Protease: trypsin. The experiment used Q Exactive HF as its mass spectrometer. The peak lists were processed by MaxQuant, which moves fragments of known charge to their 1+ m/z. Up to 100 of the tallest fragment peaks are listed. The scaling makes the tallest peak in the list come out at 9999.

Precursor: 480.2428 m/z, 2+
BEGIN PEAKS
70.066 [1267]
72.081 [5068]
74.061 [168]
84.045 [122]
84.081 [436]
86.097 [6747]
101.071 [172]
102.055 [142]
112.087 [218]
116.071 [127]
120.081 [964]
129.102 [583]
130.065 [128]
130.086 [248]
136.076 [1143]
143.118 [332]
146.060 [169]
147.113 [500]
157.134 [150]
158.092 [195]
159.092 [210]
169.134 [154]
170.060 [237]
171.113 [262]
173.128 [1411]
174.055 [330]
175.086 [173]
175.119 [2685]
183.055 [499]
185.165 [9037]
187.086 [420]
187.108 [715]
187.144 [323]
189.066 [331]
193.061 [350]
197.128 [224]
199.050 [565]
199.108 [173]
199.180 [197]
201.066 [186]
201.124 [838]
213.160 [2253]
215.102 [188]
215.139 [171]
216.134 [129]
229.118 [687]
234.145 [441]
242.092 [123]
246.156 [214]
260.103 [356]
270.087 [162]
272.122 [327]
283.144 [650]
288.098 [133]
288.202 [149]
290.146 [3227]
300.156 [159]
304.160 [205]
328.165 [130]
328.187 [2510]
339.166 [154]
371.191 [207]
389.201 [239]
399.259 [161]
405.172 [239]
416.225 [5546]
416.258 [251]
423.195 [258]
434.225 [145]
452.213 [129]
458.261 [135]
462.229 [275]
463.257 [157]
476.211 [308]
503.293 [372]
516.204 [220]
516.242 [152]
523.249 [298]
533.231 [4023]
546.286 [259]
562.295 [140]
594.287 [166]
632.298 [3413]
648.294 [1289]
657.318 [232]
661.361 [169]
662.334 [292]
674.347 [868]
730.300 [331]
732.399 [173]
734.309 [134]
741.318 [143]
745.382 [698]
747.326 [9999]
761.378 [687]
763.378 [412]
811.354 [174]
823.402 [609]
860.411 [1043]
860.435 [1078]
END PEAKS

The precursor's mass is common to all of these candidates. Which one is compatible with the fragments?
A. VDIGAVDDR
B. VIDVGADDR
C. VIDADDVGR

Choice B (VIDVGADDR). For the b and y ions, the match counts are 8 for A, 10 for B and 6 for C.

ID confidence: 0.99
Identified fragments: 72.08 [immonium V], 86.10 [immonium L/I], 112.09 [immonium R-NH3], 158.09 [y1-NH3], 175.12 [y1], 185.17 [a2], 187.11 [internal DV-CO], 201.12 [internal ID-CO], 213.16 [b2], 215.10 [internal DV], 229.12 [internal ID], 272.12 [internal DVG], 290.15 [y2], 328.19 [b3], 405.17 [y3], 476.21 [y4], 516.20 [y5-NH3], 533.23 [y5], 632.30 [y6], 730.30 [y7-NH3], 747.33 [y7], 860.41 [y8]